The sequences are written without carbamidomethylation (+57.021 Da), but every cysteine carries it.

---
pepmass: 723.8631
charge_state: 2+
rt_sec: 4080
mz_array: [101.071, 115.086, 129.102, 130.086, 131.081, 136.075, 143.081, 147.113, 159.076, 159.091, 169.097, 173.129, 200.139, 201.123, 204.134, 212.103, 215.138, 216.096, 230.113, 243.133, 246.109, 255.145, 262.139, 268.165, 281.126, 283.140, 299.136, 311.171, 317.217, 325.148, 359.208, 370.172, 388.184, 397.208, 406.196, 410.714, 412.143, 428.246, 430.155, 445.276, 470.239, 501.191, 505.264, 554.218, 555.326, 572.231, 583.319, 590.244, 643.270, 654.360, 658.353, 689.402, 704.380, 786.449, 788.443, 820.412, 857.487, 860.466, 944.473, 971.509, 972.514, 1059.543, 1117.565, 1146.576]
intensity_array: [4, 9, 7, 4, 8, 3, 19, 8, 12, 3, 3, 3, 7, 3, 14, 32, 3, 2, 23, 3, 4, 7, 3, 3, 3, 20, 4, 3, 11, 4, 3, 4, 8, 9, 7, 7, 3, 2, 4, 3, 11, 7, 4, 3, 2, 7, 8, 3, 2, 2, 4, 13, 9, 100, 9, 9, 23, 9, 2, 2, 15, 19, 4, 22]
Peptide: AASASSDAPPFQLGK
How sure: very strong
Close rivals: none in contention
Modified residues: none | Formula: C63H99N17O22 | Calculated monoisotopic mass: 1445.7151 Da | Intensity explained: 74% | Cleavages seen: 12 of 14 | Taxon: Homo sapiens | Neutral mass: 1445.712 Da
Fragment assignments: 101.071 [imm Q]; 115.086 [a2]; 129.102 [y1-H2O]; 130.086 [y1-NH3]; 131.081 [internal AS-CO]; 143.081 [b2]; 147.113 [y1]; 159.076 [internal AS]; 169.097 [internal AP]; 204.134 [y2]; 212.103 [b3-H2O]; 230.113 [b3]; 246.109 [internal SAS]; 283.140 [b4-H2O]; 317.217 [y3]; 370.172 [b5-H2O]; 388.184 [b5]; 428.246 [y4-NH3]; 445.276 [y4]; 470.239 [internal PPFQ]; 572.231 [b7-H2O]; 583.319 [internal PPFQL]; 590.244 [b7]; 643.270 [b8-H2O]; 689.402 [y6]; 786.449 [y7]; 857.487 [y8]; 972.514 [y9]; 1059.543 [y10]; 1146.576 [y11]

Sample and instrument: The sample analysed here came from Homo sapiens. Experimental condition: method: Q Exactive, LC-MS/MS. The technique used to fragment the peptides was HCD.